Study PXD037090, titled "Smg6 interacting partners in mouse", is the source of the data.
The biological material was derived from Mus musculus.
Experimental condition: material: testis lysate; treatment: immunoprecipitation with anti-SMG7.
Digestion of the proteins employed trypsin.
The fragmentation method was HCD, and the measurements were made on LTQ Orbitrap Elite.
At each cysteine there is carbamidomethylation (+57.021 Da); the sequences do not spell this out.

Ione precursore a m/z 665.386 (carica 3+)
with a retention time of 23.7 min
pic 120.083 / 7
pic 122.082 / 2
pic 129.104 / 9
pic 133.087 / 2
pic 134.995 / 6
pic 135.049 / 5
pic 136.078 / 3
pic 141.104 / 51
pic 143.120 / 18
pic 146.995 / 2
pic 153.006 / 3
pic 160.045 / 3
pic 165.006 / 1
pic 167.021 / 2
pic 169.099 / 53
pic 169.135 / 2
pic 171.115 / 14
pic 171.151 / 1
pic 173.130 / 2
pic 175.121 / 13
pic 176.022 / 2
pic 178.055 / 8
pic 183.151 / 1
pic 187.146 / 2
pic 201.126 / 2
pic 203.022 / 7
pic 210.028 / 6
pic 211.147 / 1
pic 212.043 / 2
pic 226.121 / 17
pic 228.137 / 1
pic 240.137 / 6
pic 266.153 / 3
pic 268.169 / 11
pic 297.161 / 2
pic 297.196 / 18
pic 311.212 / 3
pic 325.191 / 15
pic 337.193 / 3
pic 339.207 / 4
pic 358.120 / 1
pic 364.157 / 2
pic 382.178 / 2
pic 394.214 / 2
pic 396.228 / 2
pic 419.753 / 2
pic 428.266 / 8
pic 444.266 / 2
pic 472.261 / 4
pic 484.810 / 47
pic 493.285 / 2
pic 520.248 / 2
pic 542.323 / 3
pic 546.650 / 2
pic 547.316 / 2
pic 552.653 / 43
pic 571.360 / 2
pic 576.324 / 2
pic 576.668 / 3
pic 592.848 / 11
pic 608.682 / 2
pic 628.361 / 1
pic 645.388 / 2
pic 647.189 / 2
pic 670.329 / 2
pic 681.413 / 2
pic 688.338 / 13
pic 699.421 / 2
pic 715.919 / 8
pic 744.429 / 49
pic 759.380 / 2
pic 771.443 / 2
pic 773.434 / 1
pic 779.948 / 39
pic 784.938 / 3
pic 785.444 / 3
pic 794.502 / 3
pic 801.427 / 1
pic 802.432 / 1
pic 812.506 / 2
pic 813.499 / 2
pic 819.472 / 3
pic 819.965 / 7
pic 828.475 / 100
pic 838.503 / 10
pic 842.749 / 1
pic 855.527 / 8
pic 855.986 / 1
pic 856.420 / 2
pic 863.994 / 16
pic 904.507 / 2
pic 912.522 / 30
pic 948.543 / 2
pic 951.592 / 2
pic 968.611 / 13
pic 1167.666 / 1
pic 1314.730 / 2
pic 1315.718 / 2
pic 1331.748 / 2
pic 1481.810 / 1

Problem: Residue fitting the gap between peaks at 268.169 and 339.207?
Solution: Subtraction gives 71.038, which matches the residue mass of alanine (A) (71.037).

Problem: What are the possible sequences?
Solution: VAPAPAGVFTDIPISNIRR
Estimated confidence: 90%
Could also be: none found

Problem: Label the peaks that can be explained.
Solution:
120.083: F immonium
141.104: internal-AP-CO
143.120: a2
169.099: internal-AP
171.115: b2
173.130: internal-IS-CO
175.121: y1
183.151: internal-IP-CO
201.126: internal-IS
211.147: internal-IP
226.121: internal-PAG
228.137: internal-NI
240.137: internal-APA
266.153: internal-PAP
268.169: b3
297.161: internal-APAG
311.212: a4
325.191: internal-PAGV
337.193: internal-APAP
339.207: b4
364.157: internal-FTD
394.214: internal-PAPAG
419.753: y7-NH3 2+
428.266: y7 2+
472.261: internal-PAGVF
484.810: y8 2+
493.285: internal-PAPAGV
542.323: y9 2+
592.848: y10 2+
608.682: y17 3+
628.361: y5-NH3
645.388: y5
681.413: internal-PISNIR
715.919: y12 2+
744.429: y13 2+
779.948: y14 2+
819.472: y15-H2O 2+
819.965: y15-NH3 2+
828.475: y15 2+
838.503: y7-NH3
855.527: y7
863.994: y16 2+
912.522: y17 2+
951.592: y8-NH3
968.611: y8
1167.666: y10-NH3
1314.730: y11-NH3
1331.748: y11